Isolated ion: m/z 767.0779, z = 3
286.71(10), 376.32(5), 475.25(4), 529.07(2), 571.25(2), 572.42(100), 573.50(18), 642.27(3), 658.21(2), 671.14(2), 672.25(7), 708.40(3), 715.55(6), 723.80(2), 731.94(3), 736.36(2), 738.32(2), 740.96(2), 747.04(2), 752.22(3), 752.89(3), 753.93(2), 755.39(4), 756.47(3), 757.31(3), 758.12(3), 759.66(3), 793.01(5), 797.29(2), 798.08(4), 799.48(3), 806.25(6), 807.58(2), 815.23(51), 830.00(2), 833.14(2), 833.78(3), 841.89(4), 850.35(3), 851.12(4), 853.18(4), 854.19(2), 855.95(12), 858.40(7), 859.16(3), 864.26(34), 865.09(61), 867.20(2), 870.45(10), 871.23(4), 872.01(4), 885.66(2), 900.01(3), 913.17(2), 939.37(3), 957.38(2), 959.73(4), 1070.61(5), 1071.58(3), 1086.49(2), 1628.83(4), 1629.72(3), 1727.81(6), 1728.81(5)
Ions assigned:
- y1, 376.32
- y2, 475.25
- y3, 572.42
- y3++, 286.71
- y11++, 715.55
- b6, 642.27
- b7, 757.31
- b8, 870.45
- b9, 957.38
- b10, 1070.61
- b15, 1628.83
- b15++, 815.23
- b16, 1727.81
- b16++, 864.26
- y3 isotope, 573.50
- b10 isotope, 1071.58
- b15 isotope, 1629.72
- b16 isotope, 1728.81
Leading candidate: LDGNELDLSLSDLNEVPVK(tmt)
Conf.: 0.99
Modifications: a TMT 6/10/11-plex tag on K19
Molecular formula: C97[13C]4H168N23[15N]O36
Calculated mass: 2298.2158 Da
Share of listed intensity explained: 57%
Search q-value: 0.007
Source protein: Leucine-rich repeat-containing protein 59 (LRRC59, Q96AG4)
Position in protein: 15-33
Order not shown by the fragments: L1-L6, S11-E15

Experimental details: The analysed material came from Homo sapiens. Experimental condition: material: cell line lysate. enzyme=trypsin. Mass spectrometer: Orbitrap Fusion. Fragmentation method: CID. Fragment tolerance: 0.5 m/z.